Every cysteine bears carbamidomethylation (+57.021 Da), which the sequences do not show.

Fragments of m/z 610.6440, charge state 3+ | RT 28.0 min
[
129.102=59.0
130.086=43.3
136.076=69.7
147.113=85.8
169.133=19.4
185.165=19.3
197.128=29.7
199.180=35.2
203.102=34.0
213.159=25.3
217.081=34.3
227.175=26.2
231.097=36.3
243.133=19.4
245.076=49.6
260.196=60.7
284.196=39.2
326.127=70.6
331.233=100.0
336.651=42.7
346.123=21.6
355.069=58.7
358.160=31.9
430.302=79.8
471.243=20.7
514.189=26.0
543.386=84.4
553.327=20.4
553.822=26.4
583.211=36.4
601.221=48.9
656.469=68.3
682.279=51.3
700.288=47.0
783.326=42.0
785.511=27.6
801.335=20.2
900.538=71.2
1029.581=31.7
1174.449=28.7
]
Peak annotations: {"147.113": "y1 +K", "260.196": "y2 +L", "331.233": "y3 +A", "430.302": "y4 +V", "543.386": "y5 +L", "656.469": "y6 +L", "785.511": "y7 +E", "900.538": "y8 +D", "1029.581": "y9 +E", "326.127": "b3 +MGH", "514.189": "b5 +MG", "601.221": "b6 +S", "700.288": "b7 +V", "801.335": "b8 +T", "1174.449": "b11 +EDE", "129.102": "y1-H2O", "130.086": "y1-NH3", "583.211": "b6-H2O", "682.279": "b7-H2O", "783.326": "b8-H2O", "185.165": "internal-LV-CO", "199.180": "internal-LL-CO", "203.102": "internal-TE-CO", "213.159": "internal-LV", "217.081": "internal-ED-CO", "227.175": "internal-LL", "231.097": "internal-TE", "243.133": "internal-EL", "245.076": "internal-ED", "284.196": "internal-LVA", "346.123": "internal-TED", "358.160": "internal-DEL", "471.243": "internal-DELL"}
Candidates, best first:
1) MGHMGSVTEDELLVALK (confidence 99%)
Modified residues: none; Monoisotopic mass: 1828.9063 Da; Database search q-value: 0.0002; Source protein: Alanine--glyoxylate aminotransferase 1 (COPRO5265_1352, B5Y5X4); Position in protein: 335-351; Species: Coprothermobacter proteolyticus; Measured neutral mass: 1828.910 Da

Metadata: The sample: organism: SEM1b microbial consortium (Ruminiclostridium thermocellum, Coprothermobacter proteolyticus, Methanothermobacter thermautotrophicus and others); material: cells from culture; medium: spruce cellulose medium; time: 18 h. Cleaved with trypsin. Which instrument and fragmentation? Q Exactive and HCD.